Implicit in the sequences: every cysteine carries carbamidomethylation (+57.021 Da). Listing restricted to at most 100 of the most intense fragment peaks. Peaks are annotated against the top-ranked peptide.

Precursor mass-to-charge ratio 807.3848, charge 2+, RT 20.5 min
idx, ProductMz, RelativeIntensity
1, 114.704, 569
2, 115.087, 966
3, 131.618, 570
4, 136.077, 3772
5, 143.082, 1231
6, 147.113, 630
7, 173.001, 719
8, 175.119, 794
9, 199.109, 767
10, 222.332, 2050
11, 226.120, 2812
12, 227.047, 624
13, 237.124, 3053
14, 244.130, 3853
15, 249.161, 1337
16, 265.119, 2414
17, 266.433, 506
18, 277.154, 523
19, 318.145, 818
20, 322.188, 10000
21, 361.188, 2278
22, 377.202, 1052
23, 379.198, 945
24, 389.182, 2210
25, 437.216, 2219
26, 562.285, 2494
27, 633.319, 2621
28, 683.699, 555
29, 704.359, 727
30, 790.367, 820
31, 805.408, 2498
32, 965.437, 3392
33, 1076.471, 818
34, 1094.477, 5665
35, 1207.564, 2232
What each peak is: [(147.113, "y1+"), (377.202, "y3+"), (562.285, "y5+"), (633.319, "y6+"), (704.359, "y7+"), (805.408, "y8+"), (965.437, "y9+"), (1094.477, "y10+"), (1207.564, "y11+"), (143.082, "b2+"), (244.130, "b3+"), (1076.471, "y10-H2O+"), (226.120, "b3-H2O+"), (389.182, "b4-H2O+"), (115.087, "a2+"), (237.124, "int TY-CO"), (249.161, "int YI-CO"), (265.119, "int TY"), (277.154, "int YI"), (136.077, "imm. Y")]
Match: AATYIECTAAGQTEK (0.99)
Cleavages seen: 11 of 14 | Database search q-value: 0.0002 | Protein match: 2-isopropylmalate synthase (SMACR_05453, A0A8S8ZLV2) | Protein's organism: Sordaria macrospora | Observed mass: 1612.755 Da | Residues whose order the peaks leave open: G11-Q12, T13-E14

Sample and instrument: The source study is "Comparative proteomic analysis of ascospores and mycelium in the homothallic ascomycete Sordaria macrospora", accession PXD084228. Taxonomy: Sordaria macrospora. Experimental condition: genotype: wild type; medium: SWG medium. The proteins underwent trypsin digestion. The measurements used Q Exactive HF as the mass spectrometer and HCD for fragmentation.